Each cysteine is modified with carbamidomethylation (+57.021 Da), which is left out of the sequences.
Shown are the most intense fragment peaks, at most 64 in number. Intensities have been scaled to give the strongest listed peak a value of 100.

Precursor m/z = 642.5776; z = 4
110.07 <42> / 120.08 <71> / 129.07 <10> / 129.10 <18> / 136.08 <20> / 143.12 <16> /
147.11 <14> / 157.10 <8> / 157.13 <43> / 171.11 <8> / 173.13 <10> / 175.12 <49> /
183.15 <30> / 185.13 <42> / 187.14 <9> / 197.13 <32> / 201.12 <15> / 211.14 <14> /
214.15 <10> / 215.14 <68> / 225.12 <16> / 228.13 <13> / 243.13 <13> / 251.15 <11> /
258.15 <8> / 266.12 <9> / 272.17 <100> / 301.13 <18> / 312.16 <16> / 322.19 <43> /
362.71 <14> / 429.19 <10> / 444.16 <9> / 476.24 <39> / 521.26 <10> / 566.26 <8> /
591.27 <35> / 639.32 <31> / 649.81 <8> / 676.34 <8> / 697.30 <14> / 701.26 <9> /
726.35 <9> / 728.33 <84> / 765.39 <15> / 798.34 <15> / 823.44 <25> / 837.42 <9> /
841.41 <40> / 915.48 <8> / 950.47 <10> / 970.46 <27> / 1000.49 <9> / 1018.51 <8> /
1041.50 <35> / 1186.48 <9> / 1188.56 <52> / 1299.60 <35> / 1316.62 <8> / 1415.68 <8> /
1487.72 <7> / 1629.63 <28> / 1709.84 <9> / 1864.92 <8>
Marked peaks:
728.33	y6
120.08	imm F
215.14	a2
1188.56	y10
175.12	y1
157.13	internal IA-CO
185.13	internal IA
110.07	imm H
841.41	y7
476.24	y4
1041.50	y9
591.27	y5
1299.60	y11-NH3
639.32	internal PIYHQ
183.15	internal PI-CO
970.46	y8
136.08	imm Y
301.13	internal YH
225.12	b2-H2O
143.12	internal AV-CO
312.16	b3-H2O
201.12	internal LS
211.14	internal PI
228.13	internal VQ
243.13	b2
251.15	internal LH
429.19	internal YHQ
950.47	b8-H2O
173.13	internal LS-CO
521.26	y9++
1709.84	b15-NH3
1415.68	y12
649.81	y11-H2O++
171.11	internal AV
1316.62	y11
1864.92	y16
Top hit: ELSPIYHQIAVQFAELHDTAER (almost certain, 99%)
Mods: none; Formula: C115H175N31O36; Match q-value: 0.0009; Residues the ladder does not order: E1-L2, S3-Y6, H7-A10, T19-E21

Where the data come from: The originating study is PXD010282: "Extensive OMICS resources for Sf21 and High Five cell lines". Organisms in this study: Spodoptera frugiperda and Trichoplusia ni. Peptides were generated by digestion with trypsin. The software merged each recognised isotope cluster into one peak at charge 1.